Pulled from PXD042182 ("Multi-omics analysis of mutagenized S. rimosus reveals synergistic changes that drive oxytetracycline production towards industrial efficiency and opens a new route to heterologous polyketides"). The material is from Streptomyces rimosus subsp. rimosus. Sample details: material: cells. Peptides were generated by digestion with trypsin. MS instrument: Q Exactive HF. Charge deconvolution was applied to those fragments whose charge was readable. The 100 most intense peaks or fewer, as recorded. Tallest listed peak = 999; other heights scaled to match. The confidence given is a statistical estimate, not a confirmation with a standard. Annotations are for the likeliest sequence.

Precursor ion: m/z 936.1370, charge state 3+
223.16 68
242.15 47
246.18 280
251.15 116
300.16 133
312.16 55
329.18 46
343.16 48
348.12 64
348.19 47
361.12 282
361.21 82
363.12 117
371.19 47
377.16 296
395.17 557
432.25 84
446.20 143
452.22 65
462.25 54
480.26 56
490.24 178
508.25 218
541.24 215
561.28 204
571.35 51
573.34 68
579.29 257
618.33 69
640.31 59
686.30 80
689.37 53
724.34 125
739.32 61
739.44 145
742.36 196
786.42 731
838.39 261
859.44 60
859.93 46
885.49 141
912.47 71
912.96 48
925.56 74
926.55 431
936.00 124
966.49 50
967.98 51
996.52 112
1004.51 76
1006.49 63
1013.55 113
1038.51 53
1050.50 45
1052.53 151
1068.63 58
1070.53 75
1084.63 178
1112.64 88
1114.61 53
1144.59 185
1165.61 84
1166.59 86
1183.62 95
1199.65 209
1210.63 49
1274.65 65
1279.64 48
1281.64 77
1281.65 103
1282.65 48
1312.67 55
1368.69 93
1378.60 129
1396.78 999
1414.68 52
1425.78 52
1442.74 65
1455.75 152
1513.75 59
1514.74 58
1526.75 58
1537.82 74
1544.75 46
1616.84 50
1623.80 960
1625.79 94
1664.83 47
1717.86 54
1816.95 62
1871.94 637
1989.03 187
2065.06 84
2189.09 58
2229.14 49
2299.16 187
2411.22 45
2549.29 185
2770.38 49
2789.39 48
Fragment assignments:
- y_2 +VK, 246.18
- y_3 +D, 361.21
- y_4 +A, 432.25
- y_5 +W, 618.33
- y_7 +PA, 786.42
- y_8 +V, 885.49
- y_9 +Q, 1013.55
- y_10 +M, 1144.59
- y_11 +H, 1281.65
- y_12 +S, 1368.69
- y_14 +SA, 1526.75
- y_15 +P, 1623.80
- y_17++ +SL, 912.47
- y_19 +IQ, 2065.06
- y_21 +AY, 2299.16
- y_23 +HL, 2549.29
- b_3 +EQH, 395.17
- b_4 +L, 508.25
- b_5 +A, 579.29
- b_6 +Y, 742.36
- b_9 +IQS, 1070.53
- b_10 +L, 1183.62
- b_20, 2189.09
- y_9-NH3, 996.52
- y_18-NH3++, 967.98
- b_3-H2O, 377.16
- b_4-H2O, 490.24
- b_5-H2O, 561.28
- b_6-H2O, 724.34
- b_9-H2O, 1052.53
- b_10-H2O, 1165.61
- b_10-NH3, 1166.59
- a_4, 480.26
- internal HL-CO, 223.16
- internal IQ, 242.15
- internal HL, 251.15
- internal IQS, 329.18
- internal PSAS, 343.16
- internal LAY, 348.19
- internal PAWAD, 541.24
- internal PAWADV, 640.31
- y_11 isotope, 1282.65
Hits:
  EQHLAYIQSLPSASHMQVPAWADVK: very high, 99%
Modified residues: none
Matched intensity: 51%
Backbone bonds with an ion: 19 of 24
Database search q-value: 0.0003
Protein's organism: Streptomyces rimosus
Measured neutral mass: 2805.389 Da
Order not fixed by the main ion series: E1-Q2, I7-Q8, S12-A13, P19-A20, V24-K25